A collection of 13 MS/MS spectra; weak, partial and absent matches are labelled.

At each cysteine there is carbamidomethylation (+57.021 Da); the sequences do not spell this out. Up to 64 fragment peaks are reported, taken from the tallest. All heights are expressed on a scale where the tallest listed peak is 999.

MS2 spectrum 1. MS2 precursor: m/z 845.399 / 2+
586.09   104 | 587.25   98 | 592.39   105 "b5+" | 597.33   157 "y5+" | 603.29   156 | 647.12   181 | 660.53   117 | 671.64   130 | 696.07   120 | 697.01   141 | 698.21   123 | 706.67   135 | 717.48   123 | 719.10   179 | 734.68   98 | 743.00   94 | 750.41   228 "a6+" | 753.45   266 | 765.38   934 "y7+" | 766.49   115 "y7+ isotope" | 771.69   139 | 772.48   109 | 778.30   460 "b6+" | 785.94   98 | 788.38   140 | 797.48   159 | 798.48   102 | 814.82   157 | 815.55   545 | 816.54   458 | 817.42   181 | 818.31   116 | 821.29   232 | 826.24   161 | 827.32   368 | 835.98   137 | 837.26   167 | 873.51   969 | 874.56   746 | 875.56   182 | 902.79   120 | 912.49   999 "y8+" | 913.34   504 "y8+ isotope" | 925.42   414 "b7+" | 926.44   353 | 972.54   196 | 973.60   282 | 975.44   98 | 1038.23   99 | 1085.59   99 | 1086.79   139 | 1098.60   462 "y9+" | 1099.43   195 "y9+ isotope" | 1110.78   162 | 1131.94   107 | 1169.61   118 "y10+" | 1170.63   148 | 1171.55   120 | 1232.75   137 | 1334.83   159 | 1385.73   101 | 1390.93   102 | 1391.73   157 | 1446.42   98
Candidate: YDLEAWFPASATYR
Confidence: probable, 90%
Observed mass: 1688.783 Da

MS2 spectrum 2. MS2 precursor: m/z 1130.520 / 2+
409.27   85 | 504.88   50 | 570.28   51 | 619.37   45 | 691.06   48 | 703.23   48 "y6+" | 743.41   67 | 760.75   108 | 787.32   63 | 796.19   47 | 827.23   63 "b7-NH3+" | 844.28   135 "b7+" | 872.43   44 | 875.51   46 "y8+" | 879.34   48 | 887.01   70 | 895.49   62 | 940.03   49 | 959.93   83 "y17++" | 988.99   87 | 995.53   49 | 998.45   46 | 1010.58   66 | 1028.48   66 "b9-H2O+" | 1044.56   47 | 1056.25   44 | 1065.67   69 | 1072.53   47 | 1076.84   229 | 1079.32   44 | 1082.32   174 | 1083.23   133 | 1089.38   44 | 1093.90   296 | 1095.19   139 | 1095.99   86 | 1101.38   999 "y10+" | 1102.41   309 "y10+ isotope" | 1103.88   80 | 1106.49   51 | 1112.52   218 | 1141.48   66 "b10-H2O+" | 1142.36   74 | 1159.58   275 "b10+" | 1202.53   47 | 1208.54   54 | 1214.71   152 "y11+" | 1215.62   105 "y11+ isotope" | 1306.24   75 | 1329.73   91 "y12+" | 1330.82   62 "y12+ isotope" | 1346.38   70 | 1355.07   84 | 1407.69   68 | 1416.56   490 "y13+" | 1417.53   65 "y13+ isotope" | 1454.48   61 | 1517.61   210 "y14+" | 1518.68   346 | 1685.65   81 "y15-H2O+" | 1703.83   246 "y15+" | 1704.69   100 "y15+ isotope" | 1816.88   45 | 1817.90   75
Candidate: DNLTLWTSDLPEDGGDDQIR
Confidence: confident, 99%
Observed mass: 2259.025 Da

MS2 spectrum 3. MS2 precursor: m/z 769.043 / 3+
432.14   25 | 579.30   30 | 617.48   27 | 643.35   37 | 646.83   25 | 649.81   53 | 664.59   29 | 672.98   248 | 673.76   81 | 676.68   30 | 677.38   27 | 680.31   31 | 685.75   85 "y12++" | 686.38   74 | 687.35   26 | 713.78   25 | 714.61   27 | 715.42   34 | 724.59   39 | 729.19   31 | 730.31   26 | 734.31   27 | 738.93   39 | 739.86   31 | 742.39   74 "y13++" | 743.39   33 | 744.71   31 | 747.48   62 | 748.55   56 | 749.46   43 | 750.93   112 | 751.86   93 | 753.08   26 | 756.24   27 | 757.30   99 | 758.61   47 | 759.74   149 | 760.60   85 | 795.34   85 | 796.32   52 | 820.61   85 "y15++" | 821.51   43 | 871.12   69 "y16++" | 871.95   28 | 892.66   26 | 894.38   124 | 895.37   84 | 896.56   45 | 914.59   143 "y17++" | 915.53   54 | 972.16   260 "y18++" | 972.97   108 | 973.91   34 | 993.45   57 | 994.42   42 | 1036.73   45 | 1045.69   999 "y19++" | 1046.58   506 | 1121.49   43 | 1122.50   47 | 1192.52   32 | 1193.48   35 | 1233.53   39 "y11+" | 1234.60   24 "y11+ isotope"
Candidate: SQFDSTVGIHPTAAEELVTM[Oxidation]R
Confidence: probable, 90%
Observed mass: 2304.107 Da

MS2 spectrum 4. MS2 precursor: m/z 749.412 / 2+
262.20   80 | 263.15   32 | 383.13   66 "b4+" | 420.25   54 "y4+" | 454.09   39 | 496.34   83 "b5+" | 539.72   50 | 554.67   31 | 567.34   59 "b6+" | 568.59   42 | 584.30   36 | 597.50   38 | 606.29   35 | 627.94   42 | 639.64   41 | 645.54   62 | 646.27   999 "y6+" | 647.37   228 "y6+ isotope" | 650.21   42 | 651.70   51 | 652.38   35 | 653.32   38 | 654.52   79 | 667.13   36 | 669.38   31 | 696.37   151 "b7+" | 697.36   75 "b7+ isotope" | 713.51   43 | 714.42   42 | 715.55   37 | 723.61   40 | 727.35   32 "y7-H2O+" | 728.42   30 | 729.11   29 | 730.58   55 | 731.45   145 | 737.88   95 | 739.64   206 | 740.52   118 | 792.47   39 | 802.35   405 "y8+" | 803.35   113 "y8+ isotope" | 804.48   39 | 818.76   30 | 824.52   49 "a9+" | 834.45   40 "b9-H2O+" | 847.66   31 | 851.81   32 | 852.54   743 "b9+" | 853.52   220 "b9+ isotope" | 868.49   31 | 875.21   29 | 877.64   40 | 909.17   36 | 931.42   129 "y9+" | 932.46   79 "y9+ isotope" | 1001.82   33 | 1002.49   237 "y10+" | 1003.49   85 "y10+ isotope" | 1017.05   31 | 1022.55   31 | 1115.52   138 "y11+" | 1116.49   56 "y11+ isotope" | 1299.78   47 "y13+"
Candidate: VVAIIAEGVPEGDTK
Confidence: confident, 99%
Observed mass: 1496.809 Da

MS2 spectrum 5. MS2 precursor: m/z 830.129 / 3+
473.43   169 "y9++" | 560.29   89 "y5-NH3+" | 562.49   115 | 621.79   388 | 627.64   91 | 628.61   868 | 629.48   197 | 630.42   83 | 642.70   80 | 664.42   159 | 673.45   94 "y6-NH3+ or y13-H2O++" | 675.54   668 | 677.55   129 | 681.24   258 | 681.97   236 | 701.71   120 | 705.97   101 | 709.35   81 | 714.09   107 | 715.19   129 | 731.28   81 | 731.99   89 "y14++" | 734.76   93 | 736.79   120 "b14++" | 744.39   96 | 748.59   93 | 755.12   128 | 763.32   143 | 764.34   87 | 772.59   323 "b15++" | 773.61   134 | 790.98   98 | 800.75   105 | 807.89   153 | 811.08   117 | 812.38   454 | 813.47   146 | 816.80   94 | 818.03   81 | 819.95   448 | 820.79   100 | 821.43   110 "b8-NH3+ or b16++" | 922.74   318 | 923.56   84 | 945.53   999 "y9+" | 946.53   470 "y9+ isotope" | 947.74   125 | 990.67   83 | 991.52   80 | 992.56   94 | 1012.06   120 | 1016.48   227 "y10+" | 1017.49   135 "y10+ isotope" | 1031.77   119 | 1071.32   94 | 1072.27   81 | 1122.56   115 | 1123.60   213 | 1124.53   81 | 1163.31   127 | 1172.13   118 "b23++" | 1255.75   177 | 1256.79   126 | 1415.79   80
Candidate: VETGILKPGMVVTFAPTGLTTEVK
Confidence: probable, 90%
Observed mass: 2487.365 Da

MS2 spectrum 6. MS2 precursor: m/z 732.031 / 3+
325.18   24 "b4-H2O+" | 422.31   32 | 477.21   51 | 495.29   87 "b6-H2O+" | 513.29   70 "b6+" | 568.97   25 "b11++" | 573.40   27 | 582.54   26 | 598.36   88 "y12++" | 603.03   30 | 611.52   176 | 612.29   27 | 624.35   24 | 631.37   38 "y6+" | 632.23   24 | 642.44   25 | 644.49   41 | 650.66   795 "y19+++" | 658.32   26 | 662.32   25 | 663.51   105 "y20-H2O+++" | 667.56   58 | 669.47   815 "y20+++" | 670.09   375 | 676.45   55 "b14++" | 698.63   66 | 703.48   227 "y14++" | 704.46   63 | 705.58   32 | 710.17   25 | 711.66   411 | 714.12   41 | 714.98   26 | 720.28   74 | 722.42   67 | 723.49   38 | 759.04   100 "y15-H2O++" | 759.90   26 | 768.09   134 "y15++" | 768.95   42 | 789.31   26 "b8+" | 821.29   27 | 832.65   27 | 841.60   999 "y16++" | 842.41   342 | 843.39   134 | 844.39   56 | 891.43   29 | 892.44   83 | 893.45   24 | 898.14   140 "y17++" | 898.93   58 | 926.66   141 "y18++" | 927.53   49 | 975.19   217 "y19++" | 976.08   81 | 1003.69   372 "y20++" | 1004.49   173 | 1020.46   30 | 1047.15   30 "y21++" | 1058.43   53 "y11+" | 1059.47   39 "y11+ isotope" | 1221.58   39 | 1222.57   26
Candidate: TSGPGLFEPIHGSAPDIAGQDK
Confidence: confident, 99%
Observed mass: 2193.071 Da

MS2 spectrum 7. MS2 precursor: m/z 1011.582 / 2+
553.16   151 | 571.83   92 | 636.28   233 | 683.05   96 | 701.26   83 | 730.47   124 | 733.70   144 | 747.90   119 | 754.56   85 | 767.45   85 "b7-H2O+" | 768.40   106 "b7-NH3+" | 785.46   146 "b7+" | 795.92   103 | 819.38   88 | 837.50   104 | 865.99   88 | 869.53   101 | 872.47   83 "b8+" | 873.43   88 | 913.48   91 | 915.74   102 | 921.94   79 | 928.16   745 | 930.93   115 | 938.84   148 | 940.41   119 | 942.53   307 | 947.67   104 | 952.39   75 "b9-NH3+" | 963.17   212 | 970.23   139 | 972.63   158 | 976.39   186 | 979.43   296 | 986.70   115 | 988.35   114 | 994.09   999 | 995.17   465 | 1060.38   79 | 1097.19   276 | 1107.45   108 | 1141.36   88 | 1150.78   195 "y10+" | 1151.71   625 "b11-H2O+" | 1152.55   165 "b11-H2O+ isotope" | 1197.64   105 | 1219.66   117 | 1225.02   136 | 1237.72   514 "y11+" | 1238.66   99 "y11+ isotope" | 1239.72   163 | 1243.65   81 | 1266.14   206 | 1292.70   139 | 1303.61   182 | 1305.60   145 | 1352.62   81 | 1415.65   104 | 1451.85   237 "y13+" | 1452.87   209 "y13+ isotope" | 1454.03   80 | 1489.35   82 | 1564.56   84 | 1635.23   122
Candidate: EITNLTLSPSIIFGYLLK
Confidence: possible, 60%
Observed mass: 2021.149 Da

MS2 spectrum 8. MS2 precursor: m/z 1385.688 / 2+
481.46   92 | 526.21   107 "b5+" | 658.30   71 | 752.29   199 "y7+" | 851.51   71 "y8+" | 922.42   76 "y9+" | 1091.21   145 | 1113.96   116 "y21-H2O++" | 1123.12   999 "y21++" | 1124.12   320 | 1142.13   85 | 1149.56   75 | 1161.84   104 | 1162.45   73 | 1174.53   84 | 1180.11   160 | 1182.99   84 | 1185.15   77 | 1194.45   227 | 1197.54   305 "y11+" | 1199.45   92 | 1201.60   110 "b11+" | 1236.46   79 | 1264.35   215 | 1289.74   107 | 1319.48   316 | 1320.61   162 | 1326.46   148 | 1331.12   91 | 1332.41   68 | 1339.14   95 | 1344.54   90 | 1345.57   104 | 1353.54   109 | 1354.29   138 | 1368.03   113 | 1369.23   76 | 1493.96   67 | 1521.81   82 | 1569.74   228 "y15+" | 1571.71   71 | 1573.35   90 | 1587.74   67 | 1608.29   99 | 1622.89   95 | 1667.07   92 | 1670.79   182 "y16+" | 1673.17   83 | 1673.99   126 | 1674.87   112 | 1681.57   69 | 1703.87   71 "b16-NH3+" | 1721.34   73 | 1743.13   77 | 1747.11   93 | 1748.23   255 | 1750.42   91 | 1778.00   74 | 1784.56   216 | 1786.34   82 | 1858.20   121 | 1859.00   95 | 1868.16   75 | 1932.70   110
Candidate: GLELIPSENFTSVSVM[Oxidation]QAVGSVM[Oxidation]TNK
Confidence: probable, 90%
Observed mass: 2769.361 Da

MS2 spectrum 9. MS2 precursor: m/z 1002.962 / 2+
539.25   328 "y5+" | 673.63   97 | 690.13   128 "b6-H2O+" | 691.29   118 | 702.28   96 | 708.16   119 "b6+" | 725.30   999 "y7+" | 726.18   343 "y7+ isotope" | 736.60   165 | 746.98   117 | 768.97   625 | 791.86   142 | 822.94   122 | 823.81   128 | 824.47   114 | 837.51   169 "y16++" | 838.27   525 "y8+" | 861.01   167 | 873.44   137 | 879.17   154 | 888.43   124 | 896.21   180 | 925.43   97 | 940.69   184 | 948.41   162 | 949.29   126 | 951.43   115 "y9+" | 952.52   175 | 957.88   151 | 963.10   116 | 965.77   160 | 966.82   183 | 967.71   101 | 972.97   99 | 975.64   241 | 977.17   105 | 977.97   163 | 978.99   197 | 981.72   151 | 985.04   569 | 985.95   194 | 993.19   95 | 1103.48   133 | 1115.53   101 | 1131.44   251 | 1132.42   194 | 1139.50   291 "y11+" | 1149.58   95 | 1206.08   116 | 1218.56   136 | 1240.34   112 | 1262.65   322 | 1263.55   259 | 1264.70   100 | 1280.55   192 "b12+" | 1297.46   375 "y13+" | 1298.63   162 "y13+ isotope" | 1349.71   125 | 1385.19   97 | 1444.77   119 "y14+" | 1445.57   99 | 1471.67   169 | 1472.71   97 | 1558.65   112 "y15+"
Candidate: ETTDNFGTSTLIGEGSYGR
Confidence: confident, 99%
Observed mass: 2003.909 Da

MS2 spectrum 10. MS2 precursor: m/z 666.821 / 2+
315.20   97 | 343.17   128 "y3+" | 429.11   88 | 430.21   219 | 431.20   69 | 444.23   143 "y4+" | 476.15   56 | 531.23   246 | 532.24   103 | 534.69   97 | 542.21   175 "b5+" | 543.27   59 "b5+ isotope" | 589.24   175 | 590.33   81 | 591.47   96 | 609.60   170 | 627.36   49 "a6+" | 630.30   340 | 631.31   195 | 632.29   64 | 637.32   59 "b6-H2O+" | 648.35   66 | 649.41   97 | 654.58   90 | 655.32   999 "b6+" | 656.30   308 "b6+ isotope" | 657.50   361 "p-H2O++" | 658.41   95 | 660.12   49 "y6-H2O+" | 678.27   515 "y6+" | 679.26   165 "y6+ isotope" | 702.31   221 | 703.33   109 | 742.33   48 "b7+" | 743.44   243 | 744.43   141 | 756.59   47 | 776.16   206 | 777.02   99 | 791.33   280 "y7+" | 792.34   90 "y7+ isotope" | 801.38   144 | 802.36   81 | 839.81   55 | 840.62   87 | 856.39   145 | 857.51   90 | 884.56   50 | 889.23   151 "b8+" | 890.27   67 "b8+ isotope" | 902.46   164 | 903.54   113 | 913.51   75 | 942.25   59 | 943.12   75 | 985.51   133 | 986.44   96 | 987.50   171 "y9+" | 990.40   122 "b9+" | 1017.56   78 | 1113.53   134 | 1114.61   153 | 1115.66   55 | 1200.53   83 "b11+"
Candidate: DTEPVLSM[Oxidation]TPLN
Confidence: confident, 99%
Observed mass: 1331.627 Da

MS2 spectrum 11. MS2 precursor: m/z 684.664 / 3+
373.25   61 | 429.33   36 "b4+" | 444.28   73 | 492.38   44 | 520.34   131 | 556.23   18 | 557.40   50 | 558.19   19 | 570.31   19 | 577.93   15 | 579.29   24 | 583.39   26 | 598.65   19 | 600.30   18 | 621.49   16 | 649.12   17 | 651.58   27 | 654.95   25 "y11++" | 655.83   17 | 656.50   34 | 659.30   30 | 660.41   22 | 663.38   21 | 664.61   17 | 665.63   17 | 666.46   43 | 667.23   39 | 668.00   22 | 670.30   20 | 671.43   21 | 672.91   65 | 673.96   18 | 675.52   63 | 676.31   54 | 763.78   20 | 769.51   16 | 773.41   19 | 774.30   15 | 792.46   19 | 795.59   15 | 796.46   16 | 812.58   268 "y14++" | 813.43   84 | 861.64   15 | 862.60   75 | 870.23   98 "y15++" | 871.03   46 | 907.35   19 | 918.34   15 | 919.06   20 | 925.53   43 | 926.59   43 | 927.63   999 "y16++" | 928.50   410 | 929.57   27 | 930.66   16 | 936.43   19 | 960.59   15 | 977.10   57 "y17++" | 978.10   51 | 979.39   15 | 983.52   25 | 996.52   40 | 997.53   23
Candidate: VVDDPFAFCDVVTTTTHK
Confidence: probable, 90%
Observed mass: 2050.970 Da

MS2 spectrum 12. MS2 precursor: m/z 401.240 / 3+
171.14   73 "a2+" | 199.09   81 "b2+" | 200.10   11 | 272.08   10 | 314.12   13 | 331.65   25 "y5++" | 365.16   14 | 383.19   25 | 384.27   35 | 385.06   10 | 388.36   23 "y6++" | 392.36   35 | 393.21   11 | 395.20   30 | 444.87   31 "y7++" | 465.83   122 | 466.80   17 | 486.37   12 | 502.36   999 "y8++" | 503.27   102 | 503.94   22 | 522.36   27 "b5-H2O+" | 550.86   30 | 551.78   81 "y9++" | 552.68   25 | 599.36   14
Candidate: VVDLLAPYRR
Confidence: probable, 90%
Observed mass: 1200.698 Da

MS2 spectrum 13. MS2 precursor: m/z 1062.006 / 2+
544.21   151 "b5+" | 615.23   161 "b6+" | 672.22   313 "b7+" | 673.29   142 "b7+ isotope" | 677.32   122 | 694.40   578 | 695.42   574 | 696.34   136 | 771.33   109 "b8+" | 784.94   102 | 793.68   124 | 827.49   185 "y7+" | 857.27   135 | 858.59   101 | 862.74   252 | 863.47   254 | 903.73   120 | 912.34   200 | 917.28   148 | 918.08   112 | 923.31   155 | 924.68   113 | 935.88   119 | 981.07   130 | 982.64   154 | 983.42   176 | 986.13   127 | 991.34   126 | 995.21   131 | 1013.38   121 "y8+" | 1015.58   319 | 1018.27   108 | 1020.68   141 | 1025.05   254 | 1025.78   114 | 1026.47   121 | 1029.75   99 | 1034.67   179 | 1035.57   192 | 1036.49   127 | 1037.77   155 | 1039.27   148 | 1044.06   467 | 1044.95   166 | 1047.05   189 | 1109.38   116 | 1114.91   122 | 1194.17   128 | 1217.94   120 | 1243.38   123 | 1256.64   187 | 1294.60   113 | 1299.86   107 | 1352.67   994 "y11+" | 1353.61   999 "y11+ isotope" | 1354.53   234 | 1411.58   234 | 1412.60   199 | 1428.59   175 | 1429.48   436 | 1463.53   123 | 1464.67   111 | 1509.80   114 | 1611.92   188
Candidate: [Gln->pyro-Glu]-QVFDAAGVPIEWEEHEVGK
Confidence: possible, 50%
Observed mass: 2121.997 Da

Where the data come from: The sample was prepared from Ceratopteris richardii. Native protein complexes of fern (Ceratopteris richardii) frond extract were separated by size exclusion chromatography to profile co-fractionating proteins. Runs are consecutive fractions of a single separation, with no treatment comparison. The enzyme used for digestion was trypsin. MS/MS acquired on Orbitrap Fusion. Fragments were measured at unit resolution, so match them within 0.5 m/z.